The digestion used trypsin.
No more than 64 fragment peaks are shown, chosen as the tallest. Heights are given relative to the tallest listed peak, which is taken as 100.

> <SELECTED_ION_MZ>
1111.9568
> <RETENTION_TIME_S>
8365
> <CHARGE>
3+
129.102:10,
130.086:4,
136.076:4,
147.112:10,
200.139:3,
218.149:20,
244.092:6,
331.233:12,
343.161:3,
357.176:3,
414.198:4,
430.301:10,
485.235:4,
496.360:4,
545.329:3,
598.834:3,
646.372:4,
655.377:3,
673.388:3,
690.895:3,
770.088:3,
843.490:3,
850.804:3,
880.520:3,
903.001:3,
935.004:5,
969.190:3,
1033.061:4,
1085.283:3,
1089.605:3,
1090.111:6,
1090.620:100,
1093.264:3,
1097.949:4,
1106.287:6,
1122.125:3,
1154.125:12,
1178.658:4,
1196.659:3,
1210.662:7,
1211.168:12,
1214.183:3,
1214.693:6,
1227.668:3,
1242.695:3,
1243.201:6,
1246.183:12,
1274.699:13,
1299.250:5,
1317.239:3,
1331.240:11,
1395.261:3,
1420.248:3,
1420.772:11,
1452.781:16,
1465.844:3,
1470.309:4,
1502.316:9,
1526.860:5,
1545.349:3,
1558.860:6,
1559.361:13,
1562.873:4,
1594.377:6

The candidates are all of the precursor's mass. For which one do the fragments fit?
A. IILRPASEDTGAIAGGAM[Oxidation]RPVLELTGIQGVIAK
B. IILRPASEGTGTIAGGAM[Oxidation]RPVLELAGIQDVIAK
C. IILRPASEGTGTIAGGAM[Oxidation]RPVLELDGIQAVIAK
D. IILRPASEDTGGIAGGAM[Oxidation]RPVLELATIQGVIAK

Answer: B, IILRPASEGTGTIAGGAM[Oxidation]RPVLELAGIQDVIAK. The counts of b and y ions that match are 11 for A, 28 for B, 21 for C and 12 for D.

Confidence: firm
Peaks accounted for:
| m/z | ion |
|---|---|
| 1090.620 | p-CH4SO+++ |
| 218.149 | y2 |
| 1452.781 | b29++ |
| 1274.699 | b26++ |
| 1559.361 | b31++ M+1 |
| 331.233 | y3 |
| 1154.125 | b23++ |
| 1246.183 | b25++ |
| 1211.168 | b24++ M+1 |
| 1420.772 | b15-NH3 |
| 1331.240 | b27++ |
| 147.112 | y1 |
| 430.301 | y4 |
| 129.102 | y1-H2O |
| 1502.316 | b30++ |
| 1210.662 | b24++ |
| 1106.287 | p-NH3+++ |
| 1558.860 | b31++ |
| 244.092 | internal-QD |
| 1594.377 | b32++ |
| 1090.111 | b22++ M+1 |
| 935.004 | b19++ |
| 496.360 | b4 |
| 1178.658 | b12-H2O |
| 414.198 | internal-GIQD |
| 130.086 | y1-NH3 |
| 1033.061 | b21++ |
| 646.372 | b13-H2O++ |
| 357.176 | internal-IQD |
| 1465.844 | y14 |
| 1196.659 | b12 |
| 1089.605 | b22++ |
| 843.490 | y8 |
| 880.520 | b8 |
| 1395.261 | b28++ |
| 343.161 | internal-QDV |
| 673.388 | y6 |
| 200.139 | y2-H2O |
| 655.377 | b13++ |
| 545.329 | y5 |
| 1227.668 | y25++ |
| 1545.349 | y31-H2O++ |
| 598.834 | b12++ |
| 690.895 | b14++ |